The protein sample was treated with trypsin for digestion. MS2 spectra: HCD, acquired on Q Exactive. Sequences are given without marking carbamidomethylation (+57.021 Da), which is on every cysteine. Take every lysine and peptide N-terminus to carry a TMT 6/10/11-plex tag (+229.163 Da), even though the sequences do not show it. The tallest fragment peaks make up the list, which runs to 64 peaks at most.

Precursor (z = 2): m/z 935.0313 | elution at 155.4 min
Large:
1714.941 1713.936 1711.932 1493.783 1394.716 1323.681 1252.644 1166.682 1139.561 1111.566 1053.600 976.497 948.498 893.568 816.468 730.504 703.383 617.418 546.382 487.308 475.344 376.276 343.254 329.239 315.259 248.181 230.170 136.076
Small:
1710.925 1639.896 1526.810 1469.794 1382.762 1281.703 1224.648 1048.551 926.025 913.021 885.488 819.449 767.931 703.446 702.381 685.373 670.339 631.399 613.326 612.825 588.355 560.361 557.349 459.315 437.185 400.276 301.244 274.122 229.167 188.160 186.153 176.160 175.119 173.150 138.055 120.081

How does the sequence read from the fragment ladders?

The uncharged mass of the precursor at m/z 935.0313 (2+) is 1868.048 Da.

The y series goes from the C-terminus, and its starting value is water plus a proton (19.018):
y1 376.276: +357.258 = K(+229.16)
y2 475.344: +99.068 = V
y3 546.382: +71.038 = A
y4 617.418: +71.036 = A
y5 730.504: +113.086 = L/I
y6 893.568: +163.064 = Y
y7 1053.600: +160.032 = C(+57.02)
y8 1166.682: +113.082 = L/I
y9 1281.703: +115.021 = D
y10 1382.762: +101.059 = T
y11 1469.794: +87.032 = S
y12 1526.810: +57.016 = G
MH+ exceeds the last y ion by 342.25, corresponding to L/I with the terminal +229.16

Take a proton (1.007) as the start and read the b series from the N-terminus:
b1 343.254: +342.247 = L/I with the terminal +229.16
b2 400.276: +57.022 = G
b3 487.308: +87.032 = S
b4 588.355: +101.047 = T
b5 703.383: +115.028 = D
b6 816.468: +113.085 = L/I
b7 976.497: +160.029 = C(+57.02)
b8 1139.561: +163.064 = Y
b9 1252.644: +113.083 = L/I
b10 1323.681: +71.037 = A
b11 1394.716: +71.035 = A
b12 1493.783: +99.067 = V
From the last b ion to the whole peptide (MH+, less water): 357.26 = K(+229.16)

It matches LGSTDLCYIAAVK, which is 1868.048 Da by calculation. Caveat: nothing in these steps tells L from I.

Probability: 99%
Matched peaks:
136.076,imm. Y
230.170,cleaved tag
274.122,internal LC
315.259,a1
343.254,b1
376.276,y1
400.276,b2
437.185,internal LCY
459.315,a3
475.344,y2
487.308,b3
546.382,y3
560.361,a4
588.355,b4
617.418,y4
685.373,b5-18
703.383,b5
730.504,y5
816.468,b6
893.568,y6
926.025,precursor-18^2+
948.498,a7
976.497,b7
1053.600,y7
1111.566,a8
1139.561,b8
1166.682,y8
1224.648,a9
1252.644,b9
1281.703,y9
1323.681,b10
1382.762,y10
1394.716,b11
1469.794,y11
1493.783,b12
1526.810,y12